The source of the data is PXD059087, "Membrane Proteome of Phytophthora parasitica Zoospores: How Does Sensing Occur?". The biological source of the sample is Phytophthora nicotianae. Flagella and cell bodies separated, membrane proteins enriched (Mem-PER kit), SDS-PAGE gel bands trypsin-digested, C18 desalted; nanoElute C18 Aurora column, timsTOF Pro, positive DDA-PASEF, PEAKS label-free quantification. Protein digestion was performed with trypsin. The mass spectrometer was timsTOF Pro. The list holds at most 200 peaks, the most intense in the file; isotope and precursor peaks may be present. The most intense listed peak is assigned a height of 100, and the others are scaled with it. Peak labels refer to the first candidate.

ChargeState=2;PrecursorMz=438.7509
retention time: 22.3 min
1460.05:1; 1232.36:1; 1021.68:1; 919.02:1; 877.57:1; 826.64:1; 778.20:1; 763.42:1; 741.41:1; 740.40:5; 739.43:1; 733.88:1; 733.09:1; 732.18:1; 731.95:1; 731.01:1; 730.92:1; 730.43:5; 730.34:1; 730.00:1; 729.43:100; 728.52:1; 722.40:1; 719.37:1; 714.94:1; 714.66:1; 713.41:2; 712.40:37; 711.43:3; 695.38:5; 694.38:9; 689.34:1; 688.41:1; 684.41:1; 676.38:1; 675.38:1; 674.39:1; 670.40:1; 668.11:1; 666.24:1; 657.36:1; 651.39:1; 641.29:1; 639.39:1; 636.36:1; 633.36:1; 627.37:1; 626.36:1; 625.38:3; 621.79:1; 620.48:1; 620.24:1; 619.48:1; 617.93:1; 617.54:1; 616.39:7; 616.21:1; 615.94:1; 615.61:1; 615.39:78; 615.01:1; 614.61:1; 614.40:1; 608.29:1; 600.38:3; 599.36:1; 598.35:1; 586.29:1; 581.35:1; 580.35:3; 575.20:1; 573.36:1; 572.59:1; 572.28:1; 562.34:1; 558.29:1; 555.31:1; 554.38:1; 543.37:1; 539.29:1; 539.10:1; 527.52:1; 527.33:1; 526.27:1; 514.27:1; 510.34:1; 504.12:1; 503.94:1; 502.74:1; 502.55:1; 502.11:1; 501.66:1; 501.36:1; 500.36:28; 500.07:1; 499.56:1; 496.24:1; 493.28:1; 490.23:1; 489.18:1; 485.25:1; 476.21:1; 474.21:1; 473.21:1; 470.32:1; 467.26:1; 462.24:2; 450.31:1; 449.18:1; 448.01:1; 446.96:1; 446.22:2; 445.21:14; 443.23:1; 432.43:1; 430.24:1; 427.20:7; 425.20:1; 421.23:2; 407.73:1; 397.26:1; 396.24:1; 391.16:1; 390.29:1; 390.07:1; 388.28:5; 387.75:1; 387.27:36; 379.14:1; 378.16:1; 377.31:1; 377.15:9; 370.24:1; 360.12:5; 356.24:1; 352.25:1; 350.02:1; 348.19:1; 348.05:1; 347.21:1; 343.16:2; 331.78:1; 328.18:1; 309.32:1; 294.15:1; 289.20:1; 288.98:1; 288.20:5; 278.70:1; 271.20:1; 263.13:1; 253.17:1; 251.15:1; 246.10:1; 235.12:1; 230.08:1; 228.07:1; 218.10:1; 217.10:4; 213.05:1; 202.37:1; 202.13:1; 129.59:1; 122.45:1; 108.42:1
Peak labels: 288.20 -> y2+ | 387.27 -> y3+ | 500.36 -> y4+ | 615.39 -> y5+ | 729.43 -> y6+ | 377.15 -> b3+ | 490.23 -> b4+ | 370.24 -> y3-NH3+ | 598.35 -> y5-NH3+ | 712.40 -> y6-NH3+ | 360.12 -> b3-NH3+ | 572.28 -> b5-NH3+ | 462.24 -> a4+ | 430.24 -> precursor-NH3++ | 343.16 -> int. NDI | 289.20 -> y2+ 13C | 378.16 -> b3+ 13C | 388.28 -> y3+ 13C | 501.36 -> y4+ 13C | 599.36 -> y5-NH3+ 13C | 713.41 -> y6-NH3+ 13C | 730.43 -> y6+ 13C
Top hit: FNDIVLR
Estimated confidence: 99%
Theoretical neutral mass: 875.4865 Da; Mass error: +0.8 ppm; Intensity explained: 71%; Bond coverage: 5 of 6; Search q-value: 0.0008; Residues whose order the peaks leave open: L6-R7